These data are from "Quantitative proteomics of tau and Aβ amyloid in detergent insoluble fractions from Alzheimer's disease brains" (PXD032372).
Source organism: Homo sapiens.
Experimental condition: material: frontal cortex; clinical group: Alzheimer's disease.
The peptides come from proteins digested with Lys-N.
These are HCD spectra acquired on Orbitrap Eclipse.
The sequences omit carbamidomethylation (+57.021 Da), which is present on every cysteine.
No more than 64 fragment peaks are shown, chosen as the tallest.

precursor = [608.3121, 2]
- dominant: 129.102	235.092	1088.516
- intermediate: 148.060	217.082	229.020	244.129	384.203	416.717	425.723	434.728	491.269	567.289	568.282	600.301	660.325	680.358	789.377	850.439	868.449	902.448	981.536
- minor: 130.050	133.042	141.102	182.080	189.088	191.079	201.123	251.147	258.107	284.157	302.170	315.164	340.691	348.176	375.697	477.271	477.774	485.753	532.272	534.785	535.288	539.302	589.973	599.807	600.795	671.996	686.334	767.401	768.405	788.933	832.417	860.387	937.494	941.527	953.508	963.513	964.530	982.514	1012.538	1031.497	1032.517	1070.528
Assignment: KATEHLSTLSE (99%)
Molecular formula: C51H86N14O20
Calculated monoisotopic mass: 1214.6143 Da
Error: -3.8 ppm
Matched intensity: 39%
Source protein: Apolipoprotein A-I (APOA1, P02647)
Protein positions: 219-229
Taxon: Homo sapiens
Precursor neutral mass: 1214.610 Da
Order not shown by the fragments: K1-H5
Interpreted peaks: 130.050 -> y1-H2O | 148.060 -> y1 | 217.082 -> y2-H2O | 235.092 -> y2 | 284.157 -> b3-NH3 | 302.170 -> internal LST | 340.691 -> b6 2+ | 348.176 -> y3 | 375.697 -> b7-NH3 2+ | 384.203 -> b7 2+ | 425.723 -> b8-H2O 2+ | 434.728 -> b8 2+ | 491.269 -> b9 2+ | 534.785 -> b10 2+ | 535.288 -> b10 2+ isotope | 567.289 -> b5 | 767.401 -> b7 | 850.439 -> b8-H2O | 868.449 -> b8 | 963.513 -> b9-H2O | 981.536 -> b9